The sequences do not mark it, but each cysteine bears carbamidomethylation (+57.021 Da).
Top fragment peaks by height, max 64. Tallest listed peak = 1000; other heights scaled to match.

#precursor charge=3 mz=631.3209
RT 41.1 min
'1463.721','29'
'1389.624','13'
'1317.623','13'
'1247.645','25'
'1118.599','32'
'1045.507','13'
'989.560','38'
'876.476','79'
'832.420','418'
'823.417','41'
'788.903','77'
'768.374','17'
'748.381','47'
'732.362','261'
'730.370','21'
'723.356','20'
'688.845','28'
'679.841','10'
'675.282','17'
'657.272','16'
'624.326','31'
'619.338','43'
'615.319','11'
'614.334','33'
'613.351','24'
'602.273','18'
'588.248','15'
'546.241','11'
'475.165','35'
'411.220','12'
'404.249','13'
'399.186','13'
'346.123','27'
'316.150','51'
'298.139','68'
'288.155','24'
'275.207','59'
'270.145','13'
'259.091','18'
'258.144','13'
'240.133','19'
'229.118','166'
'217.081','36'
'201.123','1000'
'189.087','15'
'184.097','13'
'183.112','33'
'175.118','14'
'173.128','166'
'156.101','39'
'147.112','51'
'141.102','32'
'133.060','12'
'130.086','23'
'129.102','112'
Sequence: DISISEEEIKESQEKK (99%)
Formula: C79H134N20O33
Calculated monoisotopic mass: 1890.9422 Da
Share of listed intensity explained: 84%
Organism: Mus musculus
Observed mass: 1890.941 Da
Residues whose order the peaks leave open: D1-I2, S12-Q13
What each peak is: 201.123: a2, 832.420: y14++, 732.362: y12++, 229.118: b2, 129.102: y1-H2O, 876.476: y7, 788.903: y13++, 298.139: b3-H2O, 275.207: y2, 147.112: y1, 316.150: b3, 748.381: y6, 619.338: y5, 823.417: y14-H2O++, 989.560: y8, 217.081: SE internal, 475.165: SEEE internal, 1118.599: y9, 624.326: y10++, 1463.721: y12, 688.845: y11++, 346.123: SEE internal, 1247.645: y10, 288.155: a3, 130.086: y1-NH3, 730.370: y6-H2O, 723.356: y12-H2O++, 259.091: EE internal, 189.087: SE-CO internal, 404.249: y3, 258.144: y4-NH3++, 411.220: b4-H2O, 615.319: y10-H2O++, 679.841: y11-H2O++

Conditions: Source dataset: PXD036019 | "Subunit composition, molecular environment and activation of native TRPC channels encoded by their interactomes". Species listed for the study: Mus musculus and Rattus norvegicus. Peptides were produced with trypsin as the protease.